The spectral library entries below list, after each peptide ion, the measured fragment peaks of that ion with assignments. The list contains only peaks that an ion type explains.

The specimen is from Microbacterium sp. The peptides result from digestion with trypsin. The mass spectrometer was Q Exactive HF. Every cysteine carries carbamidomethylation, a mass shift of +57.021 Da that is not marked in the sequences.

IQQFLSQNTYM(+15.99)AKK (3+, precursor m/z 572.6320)
120.081 70 immonium F
129.103 77 y1-H2O
130.086 20 y1-NH3
136.076 16 immonium Y
147.113 37 y1
225.123 46 b2-NH3
242.150 100 b2
275.208 15 y2
346.247 13 y3
370.209 19 b3
389.219 25 internal-QFL
493.280 22 y4
517.278 17 b4
656.344 21 y5
757.391 22 y6
807.435 24 y7-CH4SO
871.430 36 y7
999.503 12 y8
1086.532 43 y9
1135.608 20 y10-CH4SO
1199.614 20 y10
Assignment confidence: almost certain, 99%

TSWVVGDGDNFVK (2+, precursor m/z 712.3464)
120.081 3 immonium F
129.103 7 y1-H2O
130.086 4 y1-NH3
147.113 7 y1
159.092 100 immonium W
161.092 6 a2
189.087 4 b2
199.144 1 internal-VV
246.124 3 internal-SW-CO
246.181 4 y2
256.107 4 internal-SW-H2O
258.161 23 internal-WV-CO
262.119 1 internal-NF
274.118 6 internal-SW
286.154 10 internal-WV
357.155 38 b3-H2O
361.189 1 internal-NFV
373.187 3 internal-SWV
375.166 23 b3
393.249 4 y3
434.167 3 internal-GDNF
446.241 6 a4
456.224 5 b4-H2O
474.234 11 b4
507.293 10 y4
679.342 12 y6
776.350 1 y7-H2O
794.370 5 y7
851.391 43 y8
950.459 51 y9
1049.528 20 y10
Assignment confidence: almost certain, 99%